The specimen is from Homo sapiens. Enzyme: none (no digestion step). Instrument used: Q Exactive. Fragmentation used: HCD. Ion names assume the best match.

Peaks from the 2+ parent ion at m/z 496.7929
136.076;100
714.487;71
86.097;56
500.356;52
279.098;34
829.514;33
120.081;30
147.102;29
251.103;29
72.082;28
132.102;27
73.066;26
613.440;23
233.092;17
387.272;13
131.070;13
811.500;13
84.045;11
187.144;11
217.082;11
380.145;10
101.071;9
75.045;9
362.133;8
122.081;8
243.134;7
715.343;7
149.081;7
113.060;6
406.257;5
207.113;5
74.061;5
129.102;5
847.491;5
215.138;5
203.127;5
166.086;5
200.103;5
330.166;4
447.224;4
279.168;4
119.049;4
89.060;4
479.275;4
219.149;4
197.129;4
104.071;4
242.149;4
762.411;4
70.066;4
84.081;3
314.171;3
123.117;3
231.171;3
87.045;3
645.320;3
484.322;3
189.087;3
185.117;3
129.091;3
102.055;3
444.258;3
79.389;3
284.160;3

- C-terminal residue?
  L/I = leucine or isoleucine.

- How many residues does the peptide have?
  Residues: 8.

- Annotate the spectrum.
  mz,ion
72.082,Imm-V
74.061,Imm-T
86.097,Imm-L/I
132.102,y1
136.076,Imm-Y
187.144,TI-CO internal
189.087,DT-CO internal
197.129,TI-H2O internal
215.138,TI internal
217.082,DT internal
231.171,y2
251.103,a2
279.098,b2
330.166,DTI internal
362.133,b3-H2O
380.145,b3
387.272,y3
406.257,y7-H2O^2+
484.322,TILR internal
500.356,y4
613.440,y5
714.487,y6
762.411,b6
811.500,y7-H2O
829.514,y7

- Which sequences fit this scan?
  {"YDTILRVL": 0.99}

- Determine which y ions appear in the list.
  y1, y2, y3, y4, y5, y6 and y7.

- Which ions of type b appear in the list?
  b2, b3 and b6.

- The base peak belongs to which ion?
  That peak, m/z 136.076, is Imm-Y: the immonium ion of tyrosine.

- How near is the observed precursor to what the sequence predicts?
  The calculated m/z equals 496.7924; accordingly, the error equals +1.0 ppm.